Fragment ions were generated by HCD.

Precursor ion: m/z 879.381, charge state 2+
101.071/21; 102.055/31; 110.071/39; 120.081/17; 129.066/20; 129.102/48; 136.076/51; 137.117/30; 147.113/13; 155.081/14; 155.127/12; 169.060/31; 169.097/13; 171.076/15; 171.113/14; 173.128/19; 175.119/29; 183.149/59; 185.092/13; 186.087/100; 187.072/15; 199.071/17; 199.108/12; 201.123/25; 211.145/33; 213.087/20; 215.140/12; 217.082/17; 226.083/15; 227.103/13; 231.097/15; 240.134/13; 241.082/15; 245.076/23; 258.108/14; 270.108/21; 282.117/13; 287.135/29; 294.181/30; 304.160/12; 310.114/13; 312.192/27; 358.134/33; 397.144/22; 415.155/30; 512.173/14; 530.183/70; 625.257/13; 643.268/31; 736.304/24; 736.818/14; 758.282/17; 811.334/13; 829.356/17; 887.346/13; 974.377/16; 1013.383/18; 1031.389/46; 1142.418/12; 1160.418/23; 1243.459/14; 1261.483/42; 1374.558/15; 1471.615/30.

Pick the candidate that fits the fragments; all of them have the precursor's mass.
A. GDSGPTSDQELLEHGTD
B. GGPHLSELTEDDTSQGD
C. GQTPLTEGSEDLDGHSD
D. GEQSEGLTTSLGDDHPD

Best fit: C
Matches among the b and y ions: 1 for A, 0 for B, 15 for C and 2 for D.

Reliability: 99%
Interpreted peaks:
358.134	y3
415.155	y4
530.183	y5
643.268	y6
758.282	y7
887.346	y8
974.377	y9
1031.389	y10
1160.418	y11
1261.483	y12
1374.558	y13
1471.615	y14
736.304	y14^2+
186.087	b2
287.135	b3
397.144	y4-18
512.173	y5-18
625.257	y6-18
1013.383	y10-18
1142.418	y11-18
1243.459	y12-18
169.060	b2-17
270.108	b3-17
171.113	int. TP-28
183.149	int. PL-28
187.072	int. EG
199.071	int. SE-18
199.108	int. TP
211.145	int. PL
213.087	int. TE-18
215.140	int. LT
217.082	int. SE
231.097	int. TE
245.076	int. ED
282.117	int. GHS
294.181	int. TPL-18
310.114	int. DGH
312.192	int. TPL
101.071	imm. Q
102.055	imm. E
110.071	imm. H